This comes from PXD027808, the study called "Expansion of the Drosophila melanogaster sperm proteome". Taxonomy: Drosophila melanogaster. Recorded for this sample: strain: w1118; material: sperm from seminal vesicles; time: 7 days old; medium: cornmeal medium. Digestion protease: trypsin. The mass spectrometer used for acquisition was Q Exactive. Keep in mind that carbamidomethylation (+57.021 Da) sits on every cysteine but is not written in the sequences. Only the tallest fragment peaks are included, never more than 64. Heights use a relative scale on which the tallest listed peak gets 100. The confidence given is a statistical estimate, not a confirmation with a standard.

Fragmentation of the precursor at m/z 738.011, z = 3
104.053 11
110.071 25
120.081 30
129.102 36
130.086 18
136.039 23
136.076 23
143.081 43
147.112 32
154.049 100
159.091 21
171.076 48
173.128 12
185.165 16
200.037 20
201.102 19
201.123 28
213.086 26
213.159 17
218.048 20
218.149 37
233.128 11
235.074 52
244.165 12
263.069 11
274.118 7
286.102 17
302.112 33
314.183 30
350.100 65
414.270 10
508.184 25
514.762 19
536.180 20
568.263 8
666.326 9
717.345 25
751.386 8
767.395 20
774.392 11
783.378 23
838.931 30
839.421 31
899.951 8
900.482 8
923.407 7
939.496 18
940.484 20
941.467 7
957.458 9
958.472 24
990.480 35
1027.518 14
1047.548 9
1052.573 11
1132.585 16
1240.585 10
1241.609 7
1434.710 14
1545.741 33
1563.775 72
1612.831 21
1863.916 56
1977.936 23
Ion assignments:
mz,ion
147.112,y1 +K
218.149,y2 +A
939.496,y8
1052.573,y9 +L
1434.710,y12 +MNH
1563.775,y13 +E
838.931,y14^2+ +I
1977.936,y16 +DW
235.074,b2 +SM[Oxidation]
350.100,b3 +D
536.180,b4 +W
129.102,y1-18
130.086,y1-17
201.123,y2-17
414.270,y4-64
1545.741,y13-18
171.076,b2-64
286.102,b3-64
508.184,a4
104.053,imm M
110.071,imm H
120.081,imm F
159.091,imm W
Interpretation: SM[Oxidation]DWIEMNHLNSFLM[Oxidation]IAK
Chance of being right: 99%
Theoretical neutral mass: 2211.0163 Da
Share of listed intensity explained: 45%
Species: Drosophila melanogaster
Neutral mass: 2211.011 Da